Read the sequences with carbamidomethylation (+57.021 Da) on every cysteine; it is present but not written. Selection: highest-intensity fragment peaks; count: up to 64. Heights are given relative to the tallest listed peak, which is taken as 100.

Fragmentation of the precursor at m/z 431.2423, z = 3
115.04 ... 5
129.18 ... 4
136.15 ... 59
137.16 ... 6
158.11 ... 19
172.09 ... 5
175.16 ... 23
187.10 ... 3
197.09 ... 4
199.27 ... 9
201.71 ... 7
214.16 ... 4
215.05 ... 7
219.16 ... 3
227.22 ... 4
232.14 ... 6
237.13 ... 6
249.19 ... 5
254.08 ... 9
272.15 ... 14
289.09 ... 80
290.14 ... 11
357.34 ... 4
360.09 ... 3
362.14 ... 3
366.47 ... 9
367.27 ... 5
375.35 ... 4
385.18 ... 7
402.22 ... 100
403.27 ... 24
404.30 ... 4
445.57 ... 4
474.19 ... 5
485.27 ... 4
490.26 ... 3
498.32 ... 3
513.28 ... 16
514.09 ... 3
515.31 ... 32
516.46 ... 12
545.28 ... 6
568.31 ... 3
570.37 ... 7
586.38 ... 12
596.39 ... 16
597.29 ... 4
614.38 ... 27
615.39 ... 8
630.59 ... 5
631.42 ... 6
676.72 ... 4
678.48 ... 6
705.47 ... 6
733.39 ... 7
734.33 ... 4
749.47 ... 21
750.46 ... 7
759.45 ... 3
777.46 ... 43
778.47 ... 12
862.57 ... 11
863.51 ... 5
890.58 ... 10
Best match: GRLGETYLLGGR (confidence 99%)
Modifications: none
Calculated mass: 1290.7044 Da
Mass error: +0.5 ppm
Bond coverage: 7 of 11
Residues whose order the peaks leave open: G1-E5
Ion assignments:
y1: 175.16
y2: 232.14
y3: 289.09
y4: 402.22
y5: 515.31
y6: 678.48
b5: 513.28
b6: 614.38
b7: 777.46
b8: 890.58
y1-NH3: 158.11
y3-NH3: 272.15
y5-NH3: 498.32
b2-NH3: 197.09
b6-H2O: 596.39
b7-H2O: 759.45
a6: 586.38
immonium Y: 136.15
y4 isotope: 403.27
b5 isotope: 514.09
y5 isotope: 516.46
b6 isotope: 615.39
b7 isotope: 778.47

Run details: The sample was taken from Methylorubrum extorquens PA1. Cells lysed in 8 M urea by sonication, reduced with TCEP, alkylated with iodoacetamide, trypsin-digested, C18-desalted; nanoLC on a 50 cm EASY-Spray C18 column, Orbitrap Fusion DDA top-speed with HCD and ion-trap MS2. Sample conditions: strain: PA1; material: bacterial cells. Digestion enzyme: trypsin. MS instrument: Orbitrap Fusion | fragmentation: HCD. MS2 resolution: low (0.5 m/z tolerance).